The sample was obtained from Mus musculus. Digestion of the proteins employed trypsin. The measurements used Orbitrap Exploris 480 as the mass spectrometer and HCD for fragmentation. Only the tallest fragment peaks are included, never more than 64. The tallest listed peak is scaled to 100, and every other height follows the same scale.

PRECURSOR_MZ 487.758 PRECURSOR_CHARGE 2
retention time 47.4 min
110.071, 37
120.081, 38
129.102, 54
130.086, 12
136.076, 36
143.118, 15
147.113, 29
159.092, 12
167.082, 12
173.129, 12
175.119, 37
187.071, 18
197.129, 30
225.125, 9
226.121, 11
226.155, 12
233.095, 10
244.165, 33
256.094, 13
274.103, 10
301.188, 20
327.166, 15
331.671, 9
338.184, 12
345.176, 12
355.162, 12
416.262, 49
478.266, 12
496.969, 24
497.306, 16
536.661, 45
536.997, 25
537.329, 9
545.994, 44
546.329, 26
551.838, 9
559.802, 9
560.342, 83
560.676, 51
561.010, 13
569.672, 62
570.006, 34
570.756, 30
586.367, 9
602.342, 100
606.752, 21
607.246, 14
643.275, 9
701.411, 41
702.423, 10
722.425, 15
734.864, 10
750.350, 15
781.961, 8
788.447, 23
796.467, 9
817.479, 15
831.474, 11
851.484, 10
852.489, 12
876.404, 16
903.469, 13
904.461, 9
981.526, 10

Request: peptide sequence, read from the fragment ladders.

The precursor at m/z 487.758 with charge 2+ has a neutral mass of 973.501 Da.

From a start of water plus a proton (19.018), the y ions read from the C-terminal end:
y1 175.119: +156.101 = R
y? 416.262: +241.143 = possibly L/I + Q (order not shown)
y? 602.342: +186.080 = W
y? 701.411: +99.069 = V
y? 788.447: +87.036 = S
y? 903.469: +115.022 = maybe D
Remaining mass between the last y ion and MH+: 71.04 = A

b fragments, read from the N-terminus, starting with one proton (1.007):
b? 187.071: +186.064 = possibly W, or A + D, or E + G (order not shown)
b? 274.103: +87.032 = S

Combined: A[115.022]SVW[241.143]R. These steps give only the mass of each gap.

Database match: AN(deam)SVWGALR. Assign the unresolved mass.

The gap of 115.022 is N(deam), calculated 115.027.
The gap of 241.143 is GAL, calculated 241.143.
Calculated mass 973.498 Da; observed 973.501 Da.

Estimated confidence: confident, 99%
Assignments:
159.092,immonium W
175.119,y1
187.071,b2
256.094,b3-H2O
274.103,b3
355.162,b4-H2O
416.262,y4
602.342,y5
701.411,y6
788.447,y7
903.469,y8